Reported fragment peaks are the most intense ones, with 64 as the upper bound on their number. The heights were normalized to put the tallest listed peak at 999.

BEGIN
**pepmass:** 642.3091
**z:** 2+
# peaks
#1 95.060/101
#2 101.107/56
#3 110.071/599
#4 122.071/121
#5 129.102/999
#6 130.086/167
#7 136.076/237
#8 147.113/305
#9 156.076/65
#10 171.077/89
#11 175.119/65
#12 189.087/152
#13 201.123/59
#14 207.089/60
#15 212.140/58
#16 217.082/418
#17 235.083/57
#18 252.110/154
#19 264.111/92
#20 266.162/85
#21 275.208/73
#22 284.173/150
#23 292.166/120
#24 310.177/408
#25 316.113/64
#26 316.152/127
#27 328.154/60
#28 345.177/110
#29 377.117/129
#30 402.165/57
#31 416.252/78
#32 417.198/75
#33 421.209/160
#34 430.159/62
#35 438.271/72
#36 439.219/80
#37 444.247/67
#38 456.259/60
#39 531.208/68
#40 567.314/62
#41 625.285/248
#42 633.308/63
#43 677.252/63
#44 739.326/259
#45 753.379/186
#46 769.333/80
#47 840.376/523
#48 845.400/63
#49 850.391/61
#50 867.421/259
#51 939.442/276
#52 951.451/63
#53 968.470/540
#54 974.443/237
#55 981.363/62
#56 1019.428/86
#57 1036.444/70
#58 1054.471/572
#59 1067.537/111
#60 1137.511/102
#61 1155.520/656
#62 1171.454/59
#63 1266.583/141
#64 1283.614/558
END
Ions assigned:
- 147.113: y1+ +K
- 310.177: y2+ +Y
- 439.219: y3+ +E
- 1155.520: y9+
- 845.400: b7+
- 974.443: b8+ +E
- 1137.511: b9+ +Y
- 129.102: y1-H2O+
- 130.086: y1-NH3+
- 292.166: y2-H2O+
- 421.209: y3-H2O+
- 101.107: a1+
- 633.308: parent-H2O++
- 1283.614: parent+
- 345.177: int(SKE)
- 136.076: Imm-Y
Assignment: KNSKEEEEYK
Assignment confidence: fairly confident
Chemical formula: C54H86N14O22 | Error: -0.4 ppm | Bonds covered: 4 of 9 | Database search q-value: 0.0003 | Species: Homo sapiens | Observed mass: 1282.604 Da | Order not fixed by the main ion series: N2-E7

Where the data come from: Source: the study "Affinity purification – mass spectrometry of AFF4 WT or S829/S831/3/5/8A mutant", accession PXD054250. Source species: Homo sapiens. Recorded for this sample: strain: HEK293T; material: cells; treatment: insulin; dose: 100 nM; time: 30 min; extract: anti-FLAG immunoprecipitation. enzyme=trypsin. Instrument of acquisition: Orbitrap Fusion Lumos. Peaks come from MaxQuant's processed lists, in which most multiply charged fragments are given as 1+.